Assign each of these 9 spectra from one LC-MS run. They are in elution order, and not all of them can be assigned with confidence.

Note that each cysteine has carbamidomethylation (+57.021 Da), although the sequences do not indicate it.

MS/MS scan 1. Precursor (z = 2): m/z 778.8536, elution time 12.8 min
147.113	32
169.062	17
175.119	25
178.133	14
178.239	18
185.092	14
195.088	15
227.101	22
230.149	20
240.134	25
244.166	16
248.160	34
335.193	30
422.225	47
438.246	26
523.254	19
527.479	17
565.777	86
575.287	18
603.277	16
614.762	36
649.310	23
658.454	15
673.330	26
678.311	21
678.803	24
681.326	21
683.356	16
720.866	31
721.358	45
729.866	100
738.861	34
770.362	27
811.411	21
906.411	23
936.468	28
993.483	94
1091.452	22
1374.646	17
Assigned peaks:
- 147.113: y(1)
- 195.088: HG internal
- 230.149: y(2)-H2O
- 248.160: y(2)
- 335.193: y(3)
- 422.225: y(4)
- 523.254: b(5)
- 565.777: y(12)-H3PO4++
- 614.762: y(12)++
- 649.310: b(7)-H3PO4
- 673.330: y(14)-H3PO4++
- 678.803: y(13)++
- 729.866: p-H3PO4++
- 936.468: y(10)-H3PO4
- 993.483: y(11)-H3PO4
- 1091.452: y(11)
Peptide call: ISQHGGS[Phospho]STSLSSTK [40%]; ISQHGGSS[Phospho]TSLSSTK [30%]; ISQHGGSST[Phospho]SLSSTK [15%]; ISQHGGSSTS[Phospho]LSSTK [15%]
Positional isomers that this scan does not fully resolve.

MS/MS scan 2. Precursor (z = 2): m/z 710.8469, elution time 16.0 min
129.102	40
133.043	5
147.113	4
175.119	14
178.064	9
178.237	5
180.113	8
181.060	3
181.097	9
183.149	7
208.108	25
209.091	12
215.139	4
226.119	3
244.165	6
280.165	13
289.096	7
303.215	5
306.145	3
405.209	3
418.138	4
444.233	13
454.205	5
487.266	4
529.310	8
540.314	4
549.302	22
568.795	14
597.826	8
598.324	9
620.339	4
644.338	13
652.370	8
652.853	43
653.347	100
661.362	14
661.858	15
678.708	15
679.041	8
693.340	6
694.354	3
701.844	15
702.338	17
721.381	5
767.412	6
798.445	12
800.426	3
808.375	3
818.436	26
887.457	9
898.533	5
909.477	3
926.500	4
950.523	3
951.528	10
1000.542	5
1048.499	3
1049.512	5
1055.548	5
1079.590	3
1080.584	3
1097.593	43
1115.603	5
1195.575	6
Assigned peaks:
- 175.119: y(1)
- 208.108: b(2)-H2O
- 209.091: b(2)-NH3
- 226.119: b(2)
- 306.145: b(3)-NH3
- 405.209: y(3)
- 444.233: y(8)-H3PO4++
- 549.302: y(10)-H3PO4++
- 597.826: y(11)-H3PO4++
- 598.324: y(11)-H3PO4++ isotope
- 620.339: y(5)
- 661.858: p-H3PO4++
- 701.844: p-H2O++
- 702.338: p-NH3++
- 721.381: y(6)
- 800.426: y(7)-H2O
- 818.436: y(7)
- 887.457: y(8)-H3PO4
- 1000.542: y(9)-H3PO4
- 1097.593: y(10)-H3PO4
- 1195.575: y(10)
Peptide call: QPPIS[Phospho]PTSKTER [99%]
PTMs: phosphorylation on S5; Chemical formula: C57H98N17O23P; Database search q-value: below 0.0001; Order not shown by the fragments: Q1-P2, P3-S5, S8-K9, T10-E11

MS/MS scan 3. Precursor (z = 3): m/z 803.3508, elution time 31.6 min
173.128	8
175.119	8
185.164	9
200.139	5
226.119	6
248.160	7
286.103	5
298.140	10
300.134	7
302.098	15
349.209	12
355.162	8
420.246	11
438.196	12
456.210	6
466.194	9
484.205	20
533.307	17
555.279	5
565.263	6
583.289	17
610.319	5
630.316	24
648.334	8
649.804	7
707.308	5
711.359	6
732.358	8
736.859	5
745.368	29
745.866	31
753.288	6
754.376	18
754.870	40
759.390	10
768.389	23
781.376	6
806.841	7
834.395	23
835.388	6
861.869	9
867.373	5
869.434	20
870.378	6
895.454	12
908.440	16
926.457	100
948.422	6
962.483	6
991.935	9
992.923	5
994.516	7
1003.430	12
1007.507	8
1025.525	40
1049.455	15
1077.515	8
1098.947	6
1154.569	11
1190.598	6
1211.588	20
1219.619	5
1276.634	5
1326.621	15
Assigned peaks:
- 175.119: y(1)
- 185.164: a(2)
- 649.804: y(11)++
- 707.308: y(12)++
- 870.378: y(15)-H3PO4++
- 948.422: y(17)-H3PO4++
- 991.935: y(18)-H3PO4++
- 1049.455: y(19)-H3PO4++
Peptide call: IVDSGVQT[Phospho]DDEETADRTYASR [85%]
PTMs: phosphorylation on T8; Chemical formula: C94H151N28O44P; Order not shown by the fragments: I1-D9, E11-S20

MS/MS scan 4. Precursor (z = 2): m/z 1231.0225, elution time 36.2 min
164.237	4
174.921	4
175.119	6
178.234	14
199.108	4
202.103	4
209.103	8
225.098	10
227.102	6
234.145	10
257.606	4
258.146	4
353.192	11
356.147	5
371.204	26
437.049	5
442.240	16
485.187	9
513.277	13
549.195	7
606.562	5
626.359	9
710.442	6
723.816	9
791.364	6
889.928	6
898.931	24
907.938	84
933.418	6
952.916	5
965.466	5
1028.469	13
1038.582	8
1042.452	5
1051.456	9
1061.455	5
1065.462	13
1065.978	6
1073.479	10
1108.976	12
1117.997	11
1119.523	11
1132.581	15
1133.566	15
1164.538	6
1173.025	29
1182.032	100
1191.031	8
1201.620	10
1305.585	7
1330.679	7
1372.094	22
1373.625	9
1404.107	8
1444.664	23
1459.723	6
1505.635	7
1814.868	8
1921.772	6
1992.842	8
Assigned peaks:
- 199.108: PE-CO internal
- 209.103: AH internal
- 225.098: HS internal
- 227.102: PE internal
- 234.145: y(2)
- 353.192: y(3)-H2O
- 356.147: PEE internal
- 371.204: y(3)
- 442.240: y(4)
- 485.187: PEEE internal
- 513.277: y(5)
- 549.195: b(6)-H3PO4
- 626.359: y(6)
- 898.931: y(15)-H2O++
- 907.938: y(15)++
- 1028.469: y(18)-H3PO4++
- 1038.582: y(9)
- 1065.462: b(19)-H3PO4++
- 1108.976: b(20)-H3PO4++
- 1182.032: p-H3PO4++
- 1330.679: y(11)
- 1459.723: y(12)
- 1814.868: y(15)
- 1992.842: b(18)-H3PO4
Peptide call: GSYGS[Phospho]DPEEEEYRQQLAAHSK [95%]
PTMs: phosphorylation on S5; Chemical formula: C100H150N29O42P; Order not shown by the fragments: G1-D6, P7-E9, E11-Y12, R13-Q15, S20-K21

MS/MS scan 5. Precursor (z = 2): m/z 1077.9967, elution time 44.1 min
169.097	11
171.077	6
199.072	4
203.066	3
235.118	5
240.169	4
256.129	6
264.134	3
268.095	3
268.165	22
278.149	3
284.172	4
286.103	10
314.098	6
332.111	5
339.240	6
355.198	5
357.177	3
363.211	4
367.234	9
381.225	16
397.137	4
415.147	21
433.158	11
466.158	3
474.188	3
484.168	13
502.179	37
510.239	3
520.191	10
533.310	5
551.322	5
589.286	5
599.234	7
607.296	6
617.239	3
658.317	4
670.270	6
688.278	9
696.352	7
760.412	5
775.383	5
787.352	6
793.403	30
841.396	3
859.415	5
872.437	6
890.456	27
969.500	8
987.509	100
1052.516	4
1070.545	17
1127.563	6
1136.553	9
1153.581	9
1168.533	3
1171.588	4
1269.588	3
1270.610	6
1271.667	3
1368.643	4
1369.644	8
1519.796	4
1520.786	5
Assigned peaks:
- 169.097: PA internal
- 199.072: b(2)-H2O
- 203.066: SD internal
- 235.118: PH internal
- 256.129: SPA internal
- 268.165: PAV internal
- 284.172: y(2)
- 314.098: b(3)-H2O
- 332.111: b(3)
- 355.198: SPAV internal
- 357.177: TSPA internal
- 367.234: PAVV internal
- 381.225: y(3)
- 415.147: b(4)-H2O
- 433.158: b(4)
- 502.179: b(5)-H2O
- 510.239: PPPSM internal
- 520.191: b(5)
- 599.234: b(6)-H2O
- 607.296: PPPPSM internal
- 617.239: b(6)
- 670.270: b(7)-H2O
- 688.278: b(7)
- 696.352: y(6)
- 775.383: y(7)-H2O
- 787.352: b(8)
- 793.403: y(7)
- 872.437: y(8)-H2O
- 890.456: y(8)
- 969.500: y(9)-H2O
- 987.509: y(9)
- 1070.545: y(10)-H3PO4
- 1168.533: y(10)
- 1171.588: y(11)-H3PO4
- 1269.588: y(11)
- 1368.643: y(12)
Peptide call: [Acetyl]-SSDTSPAVVTT[Phospho]PPPPSMPHK [99%]
PTMs: acetylation on the N-terminus and phosphorylation on T11; Chemical formula: C90H144N23O34PS; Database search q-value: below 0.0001; Order not shown by the fragments: S1-D3, P15-M17, H19-K20

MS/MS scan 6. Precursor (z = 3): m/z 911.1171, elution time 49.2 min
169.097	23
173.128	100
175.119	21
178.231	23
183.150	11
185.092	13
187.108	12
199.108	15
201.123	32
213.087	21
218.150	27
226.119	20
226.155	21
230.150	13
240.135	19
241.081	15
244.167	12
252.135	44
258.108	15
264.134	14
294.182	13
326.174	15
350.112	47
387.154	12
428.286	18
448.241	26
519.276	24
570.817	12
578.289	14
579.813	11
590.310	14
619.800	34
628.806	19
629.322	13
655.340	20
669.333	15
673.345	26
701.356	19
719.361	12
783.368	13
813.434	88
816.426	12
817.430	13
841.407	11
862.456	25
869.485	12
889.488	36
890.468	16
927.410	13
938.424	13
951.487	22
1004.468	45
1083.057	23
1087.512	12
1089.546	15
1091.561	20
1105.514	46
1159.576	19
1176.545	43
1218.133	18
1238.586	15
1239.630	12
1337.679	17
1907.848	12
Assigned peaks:
- 173.128: a(2)
- 201.123: b(2)
- 218.150: y(2)
- 350.112: PAT[Phospho] internal
- 448.241: y(4)
- 519.276: y(5)
- 590.310: y(6)
- 669.333: b(13)-H2O++
- 701.356: y(7)-NH3
- 1004.468: y(10)
- 1083.057: y(22)-NH3++
- 1087.512: y(11)-H2O
- 1091.561: y(22)++
- 1105.514: y(11)
- 1176.545: y(12)
Peptide call: TVPAT[Phospho]PPRTGSPLTVATGNDQAATEAK [75%]; TVPATPPRTGS[Phospho]PLTVATGNDQAATEAK [10%]; T[Phospho]VPATPPRTGSPLTVATGNDQAATEAK [5%]
Positional isomers that this scan does not fully resolve.

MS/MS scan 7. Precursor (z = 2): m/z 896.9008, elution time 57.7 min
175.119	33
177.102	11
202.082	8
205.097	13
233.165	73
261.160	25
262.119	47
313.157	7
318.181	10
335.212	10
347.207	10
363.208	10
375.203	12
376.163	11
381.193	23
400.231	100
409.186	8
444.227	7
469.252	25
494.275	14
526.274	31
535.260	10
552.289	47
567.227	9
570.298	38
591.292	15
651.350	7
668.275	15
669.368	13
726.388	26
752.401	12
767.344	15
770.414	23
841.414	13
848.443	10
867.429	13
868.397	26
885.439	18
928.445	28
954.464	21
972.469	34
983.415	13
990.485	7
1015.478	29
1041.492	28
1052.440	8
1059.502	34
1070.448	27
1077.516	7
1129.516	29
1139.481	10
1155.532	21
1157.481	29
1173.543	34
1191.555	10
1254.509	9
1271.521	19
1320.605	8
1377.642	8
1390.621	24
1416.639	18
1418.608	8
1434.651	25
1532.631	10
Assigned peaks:
- 175.119: y(1)
- 177.102: FG-CO internal
- 202.082: NS internal
- 205.097: FG internal
- 233.165: a(2)
- 261.160: b(2)
- 262.119: FN internal
- 318.181: b(3)
- 347.207: a(4)
- 375.203: b(4)
- 376.163: GGFN internal
- 400.231: y(3)
- 409.186: FGGF internal
- 469.252: y(4)-H3PO4
- 567.227: y(4)
- 570.298: y(5)-H3PO4
- 668.275: y(5)
- 669.368: y(6)-H3PO4
- 767.344: y(6)
- 770.414: y(7)-H3PO4
- 868.397: y(7)
- 885.439: y(8)-H3PO4
- 972.469: y(9)-H3PO4
- 983.415: y(8)
- 1052.440: y(9)-H2O
- 1059.502: y(10)-H3PO4
- 1070.448: y(9)
- 1139.481: y(10)-H2O
- 1157.481: y(10)
- 1173.543: y(11)-H3PO4
- 1254.509: y(11)-NH3
- 1271.521: y(11)
- 1320.605: y(12)-H3PO4
- 1377.642: y(13)-H3PO4
- 1418.608: y(12)
- 1434.651: y(14)-H3PO4
- 1532.631: y(14)
Peptide call: LFGGFNSSDTVTS[Phospho]PQR [99%]
PTMs: phosphorylation on S13; Chemical formula: C74H114N21O29P; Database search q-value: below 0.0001; Order not shown by the fragments: L1-F2, P14-Q15

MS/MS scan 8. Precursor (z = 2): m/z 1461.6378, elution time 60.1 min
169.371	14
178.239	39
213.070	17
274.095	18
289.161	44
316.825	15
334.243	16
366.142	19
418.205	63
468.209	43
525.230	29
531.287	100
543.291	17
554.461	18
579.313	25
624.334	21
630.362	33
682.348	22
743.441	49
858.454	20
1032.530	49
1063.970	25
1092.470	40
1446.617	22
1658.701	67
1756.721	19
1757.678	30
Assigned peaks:
- 289.161: y(2)
- 418.205: y(3)
- 468.209: PGPTD internal
- 531.287: y(4)
- 624.334: b(7)-H2O
- 630.362: y(5)
- 743.441: y(6)
- 858.454: y(7)
- 1032.530: y(9)
- 1446.617: y(13)-H3PO4
- 1658.701: y(15)-H3PO4
- 1757.678: b(18)-H2O
Peptide call: LTGPSSVGPGPTDPDS[Phospho]DDDSSDLVIENR [85%]
PTMs: phosphorylation on S16; Chemical formula: C116H185N32O54P; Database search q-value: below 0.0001; Order not shown by the fragments: L1-D19, N27-R28

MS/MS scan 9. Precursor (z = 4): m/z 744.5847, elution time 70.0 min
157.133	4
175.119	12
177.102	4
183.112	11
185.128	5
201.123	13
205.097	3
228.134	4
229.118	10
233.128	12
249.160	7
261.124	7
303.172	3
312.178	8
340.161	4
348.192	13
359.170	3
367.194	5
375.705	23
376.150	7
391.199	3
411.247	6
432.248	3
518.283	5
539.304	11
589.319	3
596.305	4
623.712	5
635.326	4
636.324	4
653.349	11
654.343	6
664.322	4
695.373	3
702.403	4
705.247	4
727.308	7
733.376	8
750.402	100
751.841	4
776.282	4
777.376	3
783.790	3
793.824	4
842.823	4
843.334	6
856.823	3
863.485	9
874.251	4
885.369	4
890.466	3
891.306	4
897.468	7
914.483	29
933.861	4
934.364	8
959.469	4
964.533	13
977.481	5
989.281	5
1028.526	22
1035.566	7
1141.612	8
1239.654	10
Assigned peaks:
- 175.119: y(1)
- 177.102: GF-CO internal
- 201.123: a(2)
- 205.097: GF internal
- 228.134: QV internal
- 229.118: b(2)
- 233.128: PY-CO internal
- 261.124: PY internal
- 312.178: y(2)
- 340.161: PNQ internal
- 367.194: y(6)-NH3++
- 375.705: y(6)++
- 376.150: DPY internal
- 411.247: y(3)
- 432.248: y(7)++
- 518.283: y(9)++
- 539.304: y(4)
- 636.324: y(5)-NH3
- 653.349: y(5)
- 733.376: y(6)-NH3
- 750.402: y(6)
- 863.485: y(7)
- 964.533: y(8)
- 1035.566: y(9)
- 1239.654: y(11)
Peptide call: LDPYDSSEDDKEY[Phospho]VGFATLPNQVHR [35%]; LDPYDS[Phospho]SEDDKEYVGFATLPNQVHR [25%]; LDPYDSS[Phospho]EDDKEYVGFATLPNQVHR [25%]; LDPY[Phospho]DSSEDDKEYVGFATLPNQVHR [10%]
Positional isomers that this scan does not fully resolve.
Likely also present: LAYINPDLALEEK, charge 2, m/z 744.90; its peaks: b(2) 185.128, b(3) 348.192, y(5) 589.319, y(6) 702.403, y(8) 914.483, y(9) 1028.526, y(10) 1141.612

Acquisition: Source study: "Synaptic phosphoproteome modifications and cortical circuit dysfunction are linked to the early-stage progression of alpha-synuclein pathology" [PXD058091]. Sample species: Mus musculus. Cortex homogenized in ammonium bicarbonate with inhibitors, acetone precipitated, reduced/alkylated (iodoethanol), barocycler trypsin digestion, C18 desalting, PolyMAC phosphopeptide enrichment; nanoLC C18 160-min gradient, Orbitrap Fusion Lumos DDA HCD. Experimental condition: strain: C57; material: sensorimotor cortex homogenate; treatment: monomeric alpha-synuclein (control); time: 3 months post-injection; extract: phosphopeptide enrichment (PolyMAC). Peptides were generated by digestion with trypsin. Mass spectrometer: Orbitrap Fusion Lumos. Fragmentation method: HCD.